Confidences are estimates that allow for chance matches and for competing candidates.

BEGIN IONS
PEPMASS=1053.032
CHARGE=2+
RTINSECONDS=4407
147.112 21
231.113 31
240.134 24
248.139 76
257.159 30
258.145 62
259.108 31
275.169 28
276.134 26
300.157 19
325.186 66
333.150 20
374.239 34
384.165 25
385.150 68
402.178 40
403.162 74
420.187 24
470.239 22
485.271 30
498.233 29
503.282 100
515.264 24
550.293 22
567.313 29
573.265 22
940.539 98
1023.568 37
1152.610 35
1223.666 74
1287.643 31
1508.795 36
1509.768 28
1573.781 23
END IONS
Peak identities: 147.112 y1 +K; 275.169 y2 +Q; 374.239 y3 +V; 503.282 y4 +E; 940.539 y8; 1287.643 y11 +AEM[Oxidation]; 276.134 b2 +QF; 333.150 b3 +G; 420.187 b4 +S; 257.159 y2-H2O; 258.145 y2-NH3; 485.271 y4-H2O; 1223.666 y11-CH4SO; 1508.795 y14-CH4SO; 259.108 b2-NH3; 402.178 b4-H2O; 403.162 b4-NH3; 515.264 b5-H2O; 573.265 b6-NH3; 248.139 a2; 300.157 internal IGE; 325.186 internal PNL; 567.313 internal PNLIE
Possible sequences:
1. QFGSIGEVAEM[Oxidation]PNLIEVQK, probability 99%
Mods: oxidation on M11; Chemical formula: C92H149N23O31S; Calculated monoisotopic mass: 2104.0511 Da; Explained intensity: 74%; Cleavages seen: 9 of 18; Observed mass: 2104.049 Da; Order taken from the database: Q1-F2, I5-V8, A9-M11, P12-I15

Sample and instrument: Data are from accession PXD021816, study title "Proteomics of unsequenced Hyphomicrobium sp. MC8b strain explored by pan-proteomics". The sample was prepared from Hyphomicrobium sp. MC8b. Enzymatic digestion was performed using trypsin. The measurements were made on Q Exactive HF.